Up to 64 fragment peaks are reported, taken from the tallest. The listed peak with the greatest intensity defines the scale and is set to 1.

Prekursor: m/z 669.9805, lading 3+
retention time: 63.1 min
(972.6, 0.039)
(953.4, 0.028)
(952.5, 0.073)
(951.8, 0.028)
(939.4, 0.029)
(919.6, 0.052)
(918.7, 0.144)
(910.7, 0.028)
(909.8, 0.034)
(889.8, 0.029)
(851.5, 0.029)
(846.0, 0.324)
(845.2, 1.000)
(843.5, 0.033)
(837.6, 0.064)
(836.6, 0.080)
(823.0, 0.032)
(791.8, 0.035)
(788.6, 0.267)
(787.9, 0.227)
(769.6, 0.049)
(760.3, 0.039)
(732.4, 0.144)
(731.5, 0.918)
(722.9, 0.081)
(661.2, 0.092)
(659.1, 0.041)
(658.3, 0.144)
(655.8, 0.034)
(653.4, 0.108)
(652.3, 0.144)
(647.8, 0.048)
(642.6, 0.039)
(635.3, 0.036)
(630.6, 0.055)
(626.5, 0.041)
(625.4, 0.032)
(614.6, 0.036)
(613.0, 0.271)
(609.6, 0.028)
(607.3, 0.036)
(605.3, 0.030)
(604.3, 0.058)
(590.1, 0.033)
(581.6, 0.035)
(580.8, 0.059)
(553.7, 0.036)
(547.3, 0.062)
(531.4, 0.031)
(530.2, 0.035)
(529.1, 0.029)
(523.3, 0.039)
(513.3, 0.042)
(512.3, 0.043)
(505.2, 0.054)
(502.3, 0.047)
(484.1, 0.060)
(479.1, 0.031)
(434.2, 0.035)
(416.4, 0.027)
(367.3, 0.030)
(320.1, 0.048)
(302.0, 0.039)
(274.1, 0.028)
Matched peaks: y10++ = 580.8, y13++ +DSV = 731.5, y14++ +L = 787.9, y15++ +N = 845.2, y16++ +F = 918.7, y16+++ = 613.0, b3 +DGF = 320.1, b4 +N = 434.2, b5 +L = 547.3
Sequence: DGFNLDSVYSSQASFDKK
Confidence: good, 90%
Molecular formula: C88H130N22O32
Calculated monoisotopic mass: 2006.9222 Da
Error: -1.2 ppm
Explained intensity: 47%
Precursor neutral mass: 2006.920 Da

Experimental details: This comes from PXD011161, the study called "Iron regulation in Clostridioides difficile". Taxonomy: Clostridioides difficile 050-P50-2011. Recorded for this sample: material: cells (cytoplasmic proteome); genotype: wild type; treatment: high iron; dose: 15 µM iron; time: exponential growth phase; medium: Clostridium difficile minimal medium (CDMM). Proteins were cut into peptides with trypsin. Acquisition: CID on LTQ Orbitrap Elite. Fragment masses are of low resolution, good to about 0.5 m/z.